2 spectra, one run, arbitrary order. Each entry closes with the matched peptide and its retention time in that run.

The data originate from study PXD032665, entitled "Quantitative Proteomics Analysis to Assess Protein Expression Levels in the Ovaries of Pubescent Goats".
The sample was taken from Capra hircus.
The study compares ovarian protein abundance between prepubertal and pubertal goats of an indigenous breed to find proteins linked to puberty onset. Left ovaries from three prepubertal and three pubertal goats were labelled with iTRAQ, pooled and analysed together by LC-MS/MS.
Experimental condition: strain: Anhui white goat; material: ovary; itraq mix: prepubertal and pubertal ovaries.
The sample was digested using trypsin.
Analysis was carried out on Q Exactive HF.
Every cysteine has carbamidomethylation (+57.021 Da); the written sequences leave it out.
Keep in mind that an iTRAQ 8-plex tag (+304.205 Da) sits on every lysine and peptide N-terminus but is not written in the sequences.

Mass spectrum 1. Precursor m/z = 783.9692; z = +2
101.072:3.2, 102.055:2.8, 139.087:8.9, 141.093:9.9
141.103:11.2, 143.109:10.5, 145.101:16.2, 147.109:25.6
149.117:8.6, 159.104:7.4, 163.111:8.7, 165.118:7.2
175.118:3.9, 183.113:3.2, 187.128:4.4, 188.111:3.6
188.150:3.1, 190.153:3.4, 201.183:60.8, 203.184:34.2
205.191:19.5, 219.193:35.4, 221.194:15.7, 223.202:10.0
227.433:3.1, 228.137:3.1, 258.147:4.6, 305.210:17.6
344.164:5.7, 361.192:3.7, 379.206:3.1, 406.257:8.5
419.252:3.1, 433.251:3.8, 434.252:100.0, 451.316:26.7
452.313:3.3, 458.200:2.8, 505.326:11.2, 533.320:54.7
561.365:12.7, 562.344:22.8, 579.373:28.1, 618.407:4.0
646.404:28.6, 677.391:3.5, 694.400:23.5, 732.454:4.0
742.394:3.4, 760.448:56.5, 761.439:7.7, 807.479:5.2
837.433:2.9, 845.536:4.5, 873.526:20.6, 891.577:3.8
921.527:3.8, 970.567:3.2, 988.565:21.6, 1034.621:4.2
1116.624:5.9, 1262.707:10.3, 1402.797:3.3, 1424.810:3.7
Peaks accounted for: y1 +K (451.316) | y2 +Q (579.373) | y3 +N[+0.9840] (694.400) | y4 +I (807.479) | y5 +N (921.527) | y6 +L (1034.621) | b1 +E (434.252) | b2 +V (533.320) | b3 +L (646.404) | b4 +N (760.448) | b5 +I (873.526) | b6 +N[+0.9840] (988.565) | b7 +Q (1116.624) | y2-H2O (561.365) | y2-NH3 (562.344) | a1 (406.257) | a2 (505.326) | a3 (618.407) | a4 (732.454) | a5 (845.536) | immonium Q (101.072) | immonium E (102.055) | intact tag (305.210)
Best candidate: EVLNIN[+0.9840]QK
Conf.: confident, 99%
RT: 35.2 min

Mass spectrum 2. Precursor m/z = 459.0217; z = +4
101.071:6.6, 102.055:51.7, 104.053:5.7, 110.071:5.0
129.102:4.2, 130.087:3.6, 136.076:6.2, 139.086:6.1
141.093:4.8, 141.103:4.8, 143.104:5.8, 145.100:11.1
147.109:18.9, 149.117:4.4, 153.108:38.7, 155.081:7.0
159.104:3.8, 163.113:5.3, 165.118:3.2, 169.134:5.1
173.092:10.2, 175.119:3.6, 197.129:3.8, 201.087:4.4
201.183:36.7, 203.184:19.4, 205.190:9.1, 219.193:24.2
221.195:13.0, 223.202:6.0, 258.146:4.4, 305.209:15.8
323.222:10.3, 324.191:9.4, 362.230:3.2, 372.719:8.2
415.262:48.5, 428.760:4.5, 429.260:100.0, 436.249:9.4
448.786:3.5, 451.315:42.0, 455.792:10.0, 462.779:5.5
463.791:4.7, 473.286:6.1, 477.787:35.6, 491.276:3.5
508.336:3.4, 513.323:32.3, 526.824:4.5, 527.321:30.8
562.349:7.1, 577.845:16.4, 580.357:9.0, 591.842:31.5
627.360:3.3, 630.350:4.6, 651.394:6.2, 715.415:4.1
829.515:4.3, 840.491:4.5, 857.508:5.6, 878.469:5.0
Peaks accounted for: y1 +K (451.315) | y2 +E (580.357) | y3 +A (651.394) | b1 +G (362.230) | b2 +E (491.276) | b3++ +R (324.191) | b4++ +P (372.719) | b5 +L (857.508) | b5++ (429.260) | b6++ +P (477.787) | b7++ +V (527.321) | b8++ +E (591.842) | b9++ +A (627.360) | y2-H2O (562.349) | b3-NH3 (630.350) | b5-NH3 (840.491) | a5 (829.515) | immonium E (102.055) | intact tag (305.209)
Best candidate: GERPLPVEAEK
Conf.: confident, 99%
RT: 28.9 min